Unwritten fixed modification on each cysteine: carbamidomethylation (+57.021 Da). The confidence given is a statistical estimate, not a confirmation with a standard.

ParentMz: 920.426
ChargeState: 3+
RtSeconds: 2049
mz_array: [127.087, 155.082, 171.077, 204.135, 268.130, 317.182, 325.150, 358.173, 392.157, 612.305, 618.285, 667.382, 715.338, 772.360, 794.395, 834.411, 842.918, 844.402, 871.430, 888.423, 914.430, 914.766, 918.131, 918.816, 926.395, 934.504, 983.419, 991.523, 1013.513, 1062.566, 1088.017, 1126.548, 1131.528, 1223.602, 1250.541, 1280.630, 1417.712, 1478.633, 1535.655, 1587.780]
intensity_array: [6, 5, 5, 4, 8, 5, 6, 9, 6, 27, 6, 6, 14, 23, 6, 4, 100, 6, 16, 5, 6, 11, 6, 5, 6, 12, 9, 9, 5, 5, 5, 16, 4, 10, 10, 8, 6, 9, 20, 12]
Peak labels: GPP[+15.9949] internal 268.130 | GPP[+15.9949]G internal 325.150 | y7++ 358.173 | y13++ 612.305 | y6 618.285 | y7 715.338 | y8 772.360 | precursor-H2O+++ 914.430 | precursor-H2O+++ 13C 914.766 | b10-NH3 926.395 | b11-NH3 983.419 | y12 1126.548 | y13 1223.602 | y14 1280.630
First choice: QGPSGSSGERGPPGPMGPP[+15.9949]GLAGPP[+15.9949]GESGR (toss-up, 40%)

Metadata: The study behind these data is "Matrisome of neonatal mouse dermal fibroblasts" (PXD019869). Species of origin: Mus musculus. The sample: material: extracellular matrix deposited by neonatal dermal fibroblasts; genotype: wild type; extract: decellularized matrix, urea solubilized, deglycosylated, Lys-C/trypsin digest. Proteins were digested with trypsin. Acquisition was done on LTQ Orbitrap Velos.